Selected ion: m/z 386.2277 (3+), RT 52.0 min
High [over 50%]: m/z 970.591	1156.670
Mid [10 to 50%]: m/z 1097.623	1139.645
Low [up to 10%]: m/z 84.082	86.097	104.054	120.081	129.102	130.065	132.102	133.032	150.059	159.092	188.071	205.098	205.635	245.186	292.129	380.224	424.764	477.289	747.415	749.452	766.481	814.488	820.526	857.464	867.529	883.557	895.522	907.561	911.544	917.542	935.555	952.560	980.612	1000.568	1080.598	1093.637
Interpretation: RPRSLRVSW (0.90)
PTMs: none; Theoretical neutral mass: 1155.6625 Da; Intensity explained: 43%; Cleavages seen: 5 of 8; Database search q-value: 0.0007; From protein: von Willebrand factor A domain-containing protein 1 (VWA1, Q6PCB0); Location: 344-352; Organism: Homo sapiens; Measured neutral mass: 1155.661 Da
Peaks accounted for: 86.097 -> immonium L/I; 159.092 -> immonium W; 205.098 -> y(1); 205.635 -> b(3)++; 292.129 -> y(2); 380.224 -> prec-H2O+++; 424.764 -> b(7)-NH3++; 747.415 -> y(6); 749.452 -> b(6)-NH3; 766.481 -> b(6); 935.555 -> b(8)-NH3; 1000.568 -> y(8); 1156.670 -> prec

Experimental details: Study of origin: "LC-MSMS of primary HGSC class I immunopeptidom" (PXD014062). Species of origin: Homo sapiens. Conditions of this sample: material: ovarian tumor tissue; clinical group: high-grade serous ovarian carcinoma; extract: MHC class I immunoprecipitated peptides (W6/32). Note that the peptides were measured with no protease digestion. Data were collected on Q Exactive HF.